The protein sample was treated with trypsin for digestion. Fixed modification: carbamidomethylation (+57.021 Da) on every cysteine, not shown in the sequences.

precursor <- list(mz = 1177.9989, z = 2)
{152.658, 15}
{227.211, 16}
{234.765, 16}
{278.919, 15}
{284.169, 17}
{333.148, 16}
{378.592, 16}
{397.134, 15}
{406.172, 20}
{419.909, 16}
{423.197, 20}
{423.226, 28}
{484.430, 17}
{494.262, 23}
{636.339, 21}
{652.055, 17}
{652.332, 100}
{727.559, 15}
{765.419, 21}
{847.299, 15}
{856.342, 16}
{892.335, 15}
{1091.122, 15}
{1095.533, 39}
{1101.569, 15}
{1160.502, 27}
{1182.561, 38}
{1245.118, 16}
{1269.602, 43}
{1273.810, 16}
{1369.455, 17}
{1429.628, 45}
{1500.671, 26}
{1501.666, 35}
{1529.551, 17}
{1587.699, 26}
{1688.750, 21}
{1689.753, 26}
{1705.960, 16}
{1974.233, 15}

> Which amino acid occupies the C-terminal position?
K (lysine).

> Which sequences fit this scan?
GSNFCTTSACSSGSDAIGTAFEK
Chance of being right: 0.99
Close rivals: none in contention

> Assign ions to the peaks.
b4 = 406.17 | y3 = 423.23 | y4 = 494.26 | y6 = 652.33 | y7 = 765.42 | y11 = 1095.53 | y12 = 1182.56 | y13 = 1269.60 | y14 = 1429.63 | y15 = 1500.67 | y15 13C = 1501.67 | y16 = 1587.70 | y17 = 1688.75 | y17 13C = 1689.75